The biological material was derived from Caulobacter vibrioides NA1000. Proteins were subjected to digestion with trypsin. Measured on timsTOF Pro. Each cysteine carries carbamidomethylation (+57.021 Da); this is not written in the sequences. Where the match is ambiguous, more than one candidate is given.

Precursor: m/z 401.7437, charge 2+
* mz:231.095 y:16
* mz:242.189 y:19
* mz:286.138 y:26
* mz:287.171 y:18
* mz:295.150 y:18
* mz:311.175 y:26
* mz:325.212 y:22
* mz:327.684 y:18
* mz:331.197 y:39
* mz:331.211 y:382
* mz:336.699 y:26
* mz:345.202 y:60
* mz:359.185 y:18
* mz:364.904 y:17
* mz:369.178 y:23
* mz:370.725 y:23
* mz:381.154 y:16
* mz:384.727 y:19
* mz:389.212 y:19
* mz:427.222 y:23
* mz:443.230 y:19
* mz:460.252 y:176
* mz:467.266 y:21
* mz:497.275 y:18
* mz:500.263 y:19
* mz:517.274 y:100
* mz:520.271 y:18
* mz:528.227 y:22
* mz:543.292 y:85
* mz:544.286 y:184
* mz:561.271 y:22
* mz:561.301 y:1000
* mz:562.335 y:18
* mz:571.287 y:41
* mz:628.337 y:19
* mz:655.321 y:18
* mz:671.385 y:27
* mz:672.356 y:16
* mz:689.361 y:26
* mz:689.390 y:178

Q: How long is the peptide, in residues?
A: Its length is 7 residues.

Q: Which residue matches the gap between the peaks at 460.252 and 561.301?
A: Measured gap 101.049 versus residue mass 101.048: a match to threonine (T).

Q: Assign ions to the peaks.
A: y(3) = 331.211 | y(4) = 460.252 | y(5) = 561.301 | y(6) = 689.390 | y(6)++ = 345.202 | b(2) = 242.189 | y(4)-NH3 = 443.230 | y(5)-H2O = 543.292 | y(6)-H2O = 671.385

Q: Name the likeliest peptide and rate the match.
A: LKTEGVR (confidence 98%)